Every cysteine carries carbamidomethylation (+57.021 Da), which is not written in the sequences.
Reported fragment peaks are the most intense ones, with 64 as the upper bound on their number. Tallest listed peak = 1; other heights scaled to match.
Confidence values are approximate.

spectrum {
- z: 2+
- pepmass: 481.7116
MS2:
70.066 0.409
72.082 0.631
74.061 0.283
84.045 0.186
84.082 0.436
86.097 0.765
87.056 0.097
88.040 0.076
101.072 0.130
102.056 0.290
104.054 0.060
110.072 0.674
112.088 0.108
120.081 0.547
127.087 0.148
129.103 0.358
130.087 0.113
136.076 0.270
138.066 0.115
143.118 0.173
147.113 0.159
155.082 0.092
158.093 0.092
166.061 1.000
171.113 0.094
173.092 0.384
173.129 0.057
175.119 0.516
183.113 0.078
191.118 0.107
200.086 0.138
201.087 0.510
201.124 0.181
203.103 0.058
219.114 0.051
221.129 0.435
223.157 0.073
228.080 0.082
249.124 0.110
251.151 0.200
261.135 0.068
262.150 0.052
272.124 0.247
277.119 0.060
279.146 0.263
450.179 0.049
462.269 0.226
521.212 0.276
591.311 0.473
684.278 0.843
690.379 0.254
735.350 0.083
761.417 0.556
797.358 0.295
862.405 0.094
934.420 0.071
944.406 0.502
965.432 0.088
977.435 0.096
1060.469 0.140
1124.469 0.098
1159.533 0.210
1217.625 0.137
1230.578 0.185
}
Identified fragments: y_1+ (175.119) | y_3+ (450.179) | y_4+ (521.212) | y_5+ (684.278) | y_6+ (797.358) | b_1+ (166.061) | b_2+ (279.146) | y_1-NH3+ (158.093) | b_2-H2O+ (261.135) | a_1+ (138.066) | a_2+ (251.151) | Imm-L/I (86.097) | Imm-D (88.040) | Imm-H (110.072) | Imm-R-NH3 (112.088) | Imm-Y (136.076)
Candidate: [+27.9949]-HLYACDR
Chance of being right: 85%
Other contenders: another sequence or form (confidence 15%)
Mods: formylation on the N-terminus | Elemental formula: C40H59N13O13S | Mass error: +1.1 ppm | Explained intensity: 36% | Bond coverage: 5 of 6 | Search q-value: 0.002 | Protein: 6-phosphogluconolactonase (pgl, A0AB37VKR2) | Measured neutral mass: 961.409 Da | Residues the ladder does not order: C5-D6

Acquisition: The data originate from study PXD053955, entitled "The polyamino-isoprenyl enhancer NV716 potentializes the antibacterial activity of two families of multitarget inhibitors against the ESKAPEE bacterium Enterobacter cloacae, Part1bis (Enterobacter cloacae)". Source species: Enterobacter cloacae. Protease for the digest: trypsin. Spectra were acquired on Q Exactive Plus. Where isotope peaks gave a fragment's charge, it was converted to its singly charged m/z.